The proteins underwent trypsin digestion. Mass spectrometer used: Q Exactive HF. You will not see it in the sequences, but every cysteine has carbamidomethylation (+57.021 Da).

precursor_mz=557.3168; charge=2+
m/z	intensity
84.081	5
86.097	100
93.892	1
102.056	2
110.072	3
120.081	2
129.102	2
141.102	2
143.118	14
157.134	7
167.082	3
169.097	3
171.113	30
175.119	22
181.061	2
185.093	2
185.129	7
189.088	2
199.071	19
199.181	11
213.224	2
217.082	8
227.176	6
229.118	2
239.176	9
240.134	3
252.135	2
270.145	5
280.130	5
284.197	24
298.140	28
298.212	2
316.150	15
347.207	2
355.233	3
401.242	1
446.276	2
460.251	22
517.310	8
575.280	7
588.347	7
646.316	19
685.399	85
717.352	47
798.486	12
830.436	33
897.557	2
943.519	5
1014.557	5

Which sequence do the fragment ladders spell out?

For the precursor at m/z 557.3168 in charge state 2+, the neutral mass is 1112.619 Da.

y series read C-terminus first; origin at water plus a proton (19.018):
y1 175.119: +156.101 = R
y(n) 460.251: +285.132 = a gap that may be E + R, or V + W (this step gives no order)
y(n) 575.280: +115.029 = D
y(n) 646.316: +71.036 = A
y(n) 717.352: +71.036 = A
y(n) 830.436: +113.084 = L/I
y(n) 943.519: +113.083 = L/I
y(n) 1014.557: +71.038 = A
The whole peptide (MH+) lies 99.07 above the last y ion, matching V

b series read N-terminus first; origin at a proton (1.007):
b2 171.113: +170.106 = a gap that may be A + V, or G + L/I (this step gives no order)
b3 284.197: +113.084 = L/I

These steps get as far as VALLAAD<gap 285.132>R, leaving the gaps open. Mass does not tell L from I, so L stands for either.

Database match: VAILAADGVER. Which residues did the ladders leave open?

- GVE: calculated 285.132, observed 285.132
Whole peptide: calculated 1112.619 Da, measured 1112.619.

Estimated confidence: 0.99
Fragment ions: 175.12 y1, 460.25 y4, 575.28 y5, 646.32 y6, 717.35 y7, 830.44 y8, 943.52 y9, 1014.56 y10, 171.11 b2, 284.20 b3, 143.12 a2, 157.13 internal AI-CO, 185.13 internal AI, 199.18 internal IL-CO, 227.18 internal IL, 229.12 internal VE, 298.21 internal AIL, 86.10 immonium L/I, 102.06 immonium E
Another precursor seems to contribute: ESVLPAAVTAR, charge 2, m/z 557.32; its peaks: 217.08 b2, 316.15 b3, 517.31 y5, 588.35 y6, 685.40 y7, 798.49 y8, 897.56 y9